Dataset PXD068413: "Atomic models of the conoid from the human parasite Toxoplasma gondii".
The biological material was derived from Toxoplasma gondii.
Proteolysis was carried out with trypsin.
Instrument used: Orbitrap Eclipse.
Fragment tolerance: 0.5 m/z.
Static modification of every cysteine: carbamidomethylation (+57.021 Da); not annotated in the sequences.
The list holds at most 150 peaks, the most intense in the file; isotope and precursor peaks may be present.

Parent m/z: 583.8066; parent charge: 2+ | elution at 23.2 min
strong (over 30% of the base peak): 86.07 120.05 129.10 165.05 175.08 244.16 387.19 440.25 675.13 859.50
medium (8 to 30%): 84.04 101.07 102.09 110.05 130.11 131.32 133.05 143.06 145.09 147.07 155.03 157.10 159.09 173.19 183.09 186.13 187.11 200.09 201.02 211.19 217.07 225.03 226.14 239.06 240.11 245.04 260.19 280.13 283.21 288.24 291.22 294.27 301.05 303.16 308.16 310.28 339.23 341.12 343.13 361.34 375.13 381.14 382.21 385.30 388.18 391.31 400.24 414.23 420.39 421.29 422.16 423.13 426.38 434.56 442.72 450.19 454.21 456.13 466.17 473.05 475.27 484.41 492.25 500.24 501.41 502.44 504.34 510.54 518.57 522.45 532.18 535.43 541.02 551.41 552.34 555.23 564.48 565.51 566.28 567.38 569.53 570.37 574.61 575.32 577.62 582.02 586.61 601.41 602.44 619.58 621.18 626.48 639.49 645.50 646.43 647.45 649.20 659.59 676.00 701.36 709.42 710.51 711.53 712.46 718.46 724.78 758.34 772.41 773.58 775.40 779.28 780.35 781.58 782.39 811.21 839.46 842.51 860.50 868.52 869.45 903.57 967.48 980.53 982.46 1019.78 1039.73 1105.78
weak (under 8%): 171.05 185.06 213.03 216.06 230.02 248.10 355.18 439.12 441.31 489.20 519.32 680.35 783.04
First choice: GAAVSPDEPPVK (95%)
Mods: none
Calculated monoisotopic mass: 1165.5979 Da
Backbone bonds with an ion: 5 of 11
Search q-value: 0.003
Protein: RNA methyltransferase (TGME49_285950, S8F8I2)
Position in protein: 694-705
Protein's organism: Toxoplasma gondii
Observed mass: 1165.599 Da
Fragment assignments:
147.07 y1
440.25 y4
868.52 y8
967.48 y9
129.10 b2
200.09 b3
552.34 y5-NH3
101.07 a2
441.31 y4 M+1
869.45 y8 M+1